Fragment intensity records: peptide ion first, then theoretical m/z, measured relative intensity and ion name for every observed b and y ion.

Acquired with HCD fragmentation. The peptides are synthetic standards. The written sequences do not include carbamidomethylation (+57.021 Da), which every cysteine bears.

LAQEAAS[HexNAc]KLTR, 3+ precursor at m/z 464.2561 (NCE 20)
<pre>
603.820 (100) "y9^2+"
639.338 (50) "y10^2+"
185.128 (36) "b2"
539.791 (20) "y8^2+"
313.187 (8) "b3"
475.269 (6) "y7^2+"
442.230 (5) "b4"
389.251 (3) "y3"
513.267 (3) "b5"
175.119 (2) "y1"
276.167 (2) "y2"
584.304 (2) "b6"
439.751 (1) "y6^2+"
517.346 (1) "y4"
</pre>

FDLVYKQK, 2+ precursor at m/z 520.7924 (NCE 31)
<pre>
566.330 (100) "y4"
263.103 (77) "b2"
665.398 (65) "y5"
778.482 (55) "y6"
376.187 (43) "b3"
893.509 (38) "y7"
389.745 (29) "y6^2+"
403.266 (23) "y3"
275.171 (22) "y2"
447.258 (21) "y7^2+"
147.113 (10) "y1"
333.203 (5) "y5^2+"
475.255 (5) "b4"
</pre>

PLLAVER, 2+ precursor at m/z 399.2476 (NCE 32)
<pre>
587.351 (100) "y5"
700.435 (45) "y6"
474.267 (37) "y4"
211.144 (34) "b2"
175.119 (27) "y1"
403.230 (8) "y3"
304.162 (4) "y2"
324.228 (4) "b3"
395.265 (1) "b4"
</pre>

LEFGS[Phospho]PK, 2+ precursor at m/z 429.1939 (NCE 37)
<pre>
244.166 (100) "y2"
147.113 (30) "y1"
243.134 (19) "b2"
615.254 (8) "y5"
411.164 (2) "y3"
468.185 (2) "y4"
744.296 (1) "y6"
</pre>

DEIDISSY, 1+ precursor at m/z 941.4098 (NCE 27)
<pre>
473.188 (100) "b4"
245.077 (46) "b2"
358.161 (21) "b3"
586.272 (18) "b5"
673.304 (8) "b6"
356.145 (6) "y3"
269.113 (5) "y2"
182.081 (2) "y1"
469.229 (2) "y4"
584.256 (2) "y5"
760.336 (2) "b7"
697.340 (1) "y6"
</pre>

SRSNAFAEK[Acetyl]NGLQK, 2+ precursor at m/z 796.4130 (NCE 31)
<pre>
1317.655 (100) "b12"
863.401 (91) "b8"
602.789 (72) "b11^2+"
1204.571 (67) "b11"
663.321 (57) "b6"
1033.506 (57) "b9"
275.171 (49) "y2"
734.358 (29) "b7"
147.113 (27) "y1"
445.277 (27) "y4"
1445.713 (26) "b13"
1147.549 (23) "b10"
929.505 (20) "y8"
729.425 (17) "y6"
388.255 (16) "y3"
</pre>

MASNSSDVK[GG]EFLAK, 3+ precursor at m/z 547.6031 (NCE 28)
<pre>
755.381 (100) "y13^2+"
719.862 (93) "y12^2+"
607.345 (43) "y5"
849.483 (41) "y6"
203.085 (40) "b2"
218.150 (31) "y2"
478.302 (22) "y4"
619.325 (22) "y10^2+"
474.779 (20) "y7^2+"
676.346 (19) "y11^2+"
147.113 (17) "y1"
1150.610 (16) "y9"
425.245 (15) "y6^2+"
331.234 (14) "y3"
1063.578 (14) "y8"
948.551 (12) "y7"
1237.642 (11) "y10"
575.809 (7) "y9^2+"
532.293 (6) "y8^2+"
290.117 (4) "b3"
792.319 (4) "b8"
712.330 (2) "b12^2+"
747.848 (2) "b13^2+"
</pre>

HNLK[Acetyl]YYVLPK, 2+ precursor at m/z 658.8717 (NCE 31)
<pre>
244.166 (100) "y2"
960.494 (41) "b7"
1073.578 (30) "b8"
861.425 (28) "b6"
252.109 (24) "b2"
698.362 (23) "b5"
535.299 (14) "b4"
147.113 (13) "y1"
357.250 (13) "y3"
1179.677 (12) "y9"
1065.634 (11) "y8"
365.193 (7) "b3"
952.550 (7) "y7"
431.216 (4) "b6^2+"
619.381 (4) "y5"
782.445 (4) "y6"
349.685 (3) "b5^2+"
456.318 (3) "y4"
480.751 (1) "b7^2+"
</pre>

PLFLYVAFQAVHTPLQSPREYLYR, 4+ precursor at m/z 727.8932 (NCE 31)
<pre>
211.144 (100) "b2"
830.434 (79) "y13^2+"
915.487 (63) "y15^2+"
358.213 (59) "b3"
711.380 (53) "y11^2+"
1088.568 (51) "y18^2+"
813.425 (43) "y20^3+"
979.516 (40) "y16^2+"
879.968 (39) "y14^2+"
761.904 (37) "y12^2+"
726.048 (32) "y18^3+"
900.143 (32) "y22^3+"
175.119 (29) "y1"
851.120 (28) "y21^3+"
759.071 (23) "y19^3+"
1053.050 (23) "y17^2+"
1138.103 (17) "y19^2+"
702.369 (16) "y17^3+"
1219.634 (12) "y20^2+"
634.360 (11) "b5"
804.465 (11) "b7"
471.297 (9) "b4"
614.330 (9) "y4"
733.428 (8) "b6"
553.958 (7) "y13^3+"
653.346 (7) "y16^3+"
1211.617 (7) "y9"
</pre>

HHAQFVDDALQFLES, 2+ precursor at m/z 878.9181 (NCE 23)
<pre>
705.333 (100) "b12^2+"
826.397 (66) "b14^2+"
631.799 (65) "b11^2+"
761.875 (57) "b13^2+"
1262.591 (17) "b11"
1134.533 (14) "b10"
495.245 (11) "y4"
511.228 (9) "b9^2+"
567.770 (9) "b10^2+"
623.304 (8) "y5"
348.177 (7) "y3"
1409.660 (7) "b12"
235.092 (6) "y2"
720.358 (6) "b6"
1021.449 (6) "b9"
275.125 (3) "b2"
835.385 (3) "b7"
950.411 (3) "b8"
474.221 (2) "b4"
621.289 (2) "b5"
736.388 (2) "y6"
1522.744 (2) "b13"
</pre>

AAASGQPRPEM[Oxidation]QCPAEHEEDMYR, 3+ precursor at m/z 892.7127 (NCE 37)
<pre>
143.081 (100) "b2"
1276.526 (96) "y10"
469.223 (95) "y3"
979.394 (93) "y7"
842.335 (78) "y6"
713.292 (58) "y5"
175.119 (53) "y1"
490.201 (45) "y7^2+"
1108.436 (39) "y8"
214.119 (34) "b3"
584.250 (32) "y4"
1179.474 (28) "y9"
638.767 (27) "y10^2+"
301.151 (20) "b4"
1267.528 (16) "y21^2+"
1095.954 (14) "y17^2+"
590.240 (13) "y9^2+"
739.385 (12) "b8"
</pre>